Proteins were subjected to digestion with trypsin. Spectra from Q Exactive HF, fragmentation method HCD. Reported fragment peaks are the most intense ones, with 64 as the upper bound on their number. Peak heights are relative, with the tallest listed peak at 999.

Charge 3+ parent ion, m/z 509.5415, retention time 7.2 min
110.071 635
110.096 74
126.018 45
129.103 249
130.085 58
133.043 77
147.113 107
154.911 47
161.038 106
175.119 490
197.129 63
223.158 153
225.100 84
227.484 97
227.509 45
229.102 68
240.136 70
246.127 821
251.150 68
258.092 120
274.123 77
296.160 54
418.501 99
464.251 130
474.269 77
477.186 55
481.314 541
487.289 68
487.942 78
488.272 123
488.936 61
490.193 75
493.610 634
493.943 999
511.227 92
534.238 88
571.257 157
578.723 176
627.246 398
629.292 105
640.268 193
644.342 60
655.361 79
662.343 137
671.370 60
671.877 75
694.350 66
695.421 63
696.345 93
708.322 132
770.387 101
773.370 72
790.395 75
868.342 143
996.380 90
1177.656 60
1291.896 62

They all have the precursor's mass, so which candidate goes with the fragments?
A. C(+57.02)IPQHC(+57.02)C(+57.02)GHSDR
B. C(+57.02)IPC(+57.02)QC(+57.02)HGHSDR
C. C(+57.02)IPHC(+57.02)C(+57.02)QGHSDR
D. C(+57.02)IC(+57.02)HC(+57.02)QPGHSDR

B; C(+57.02)IPC(+57.02)QC(+57.02)HGHSDR. The b and y ion matches total 5 for A, 7 for B, 5 for C and 4 for D.

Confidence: near certain, 99%
Annotated peaks: imm H (110.071), a1 (133.043), y1 (175.119), a2 (246.127), b2 (274.123), y10^3 (418.501), y8-NH3^2 (490.193), y5 (571.257), y9^2 (578.723), y10^2 (627.246), y6 (708.322), y7 (868.342)
Likely also present: HSGASAEVQKEEEK, charge 3, m/z 510.25; its peaks: y1 (147.113), b6 (511.227), y4 (534.238), b7 (640.268), y6 (790.395)